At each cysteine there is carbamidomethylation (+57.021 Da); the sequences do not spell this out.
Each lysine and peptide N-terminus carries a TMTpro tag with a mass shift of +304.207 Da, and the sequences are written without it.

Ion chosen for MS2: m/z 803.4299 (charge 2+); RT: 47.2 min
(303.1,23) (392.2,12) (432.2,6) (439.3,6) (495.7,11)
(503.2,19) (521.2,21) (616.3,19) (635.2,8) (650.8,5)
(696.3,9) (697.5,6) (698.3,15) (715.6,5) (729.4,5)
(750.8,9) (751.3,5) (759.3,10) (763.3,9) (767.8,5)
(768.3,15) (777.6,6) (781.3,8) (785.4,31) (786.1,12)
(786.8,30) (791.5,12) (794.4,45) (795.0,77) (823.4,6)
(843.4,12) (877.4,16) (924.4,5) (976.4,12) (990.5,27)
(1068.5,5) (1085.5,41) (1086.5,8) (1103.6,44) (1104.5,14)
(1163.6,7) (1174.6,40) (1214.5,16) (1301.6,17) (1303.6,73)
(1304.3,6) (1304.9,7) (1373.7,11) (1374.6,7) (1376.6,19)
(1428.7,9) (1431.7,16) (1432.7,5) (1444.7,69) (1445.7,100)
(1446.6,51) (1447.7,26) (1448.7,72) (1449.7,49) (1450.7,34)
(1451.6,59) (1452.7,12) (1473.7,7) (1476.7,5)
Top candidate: SENQNLLAEQR
Estimated confidence: very strong
Modified residues: only the fixed ones
Monoisotopic mass: 1604.8443 Da
Intensity explained: 35%
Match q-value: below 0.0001
Order not fixed by the main ion series: none
Annotation: {"303.1": "y2", "392.2": "b1", "432.2": "y3", "503.2": "y4", "521.2": "b2", "616.3": "y5", "635.2": "b3", "729.4": "y6", "763.3": "b4", "794.4": "precursor-H2O++", "843.4": "y7", "877.4": "b5", "990.5": "b6", "1068.5": "y9-NH3", "1085.5": "y9", "1103.6": "b7", "1104.5": "b7 isotope", "1174.6": "b8", "1214.5": "y10", "1303.6": "b9", "1431.7": "b10", "1432.7": "b10 isotope"}

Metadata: Species: Streptomyces formicae. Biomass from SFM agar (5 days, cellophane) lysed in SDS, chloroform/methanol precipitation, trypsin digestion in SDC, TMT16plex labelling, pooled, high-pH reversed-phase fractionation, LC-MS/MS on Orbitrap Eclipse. Recorded for this sample: material: whole-cell biomass; medium: SFM agar; time: 5 days growth. Proteins were cut into peptides with trypsin. Fragmentation: CID; instrument: Orbitrap Eclipse. MS2 resolution: low (0.5 m/z tolerance).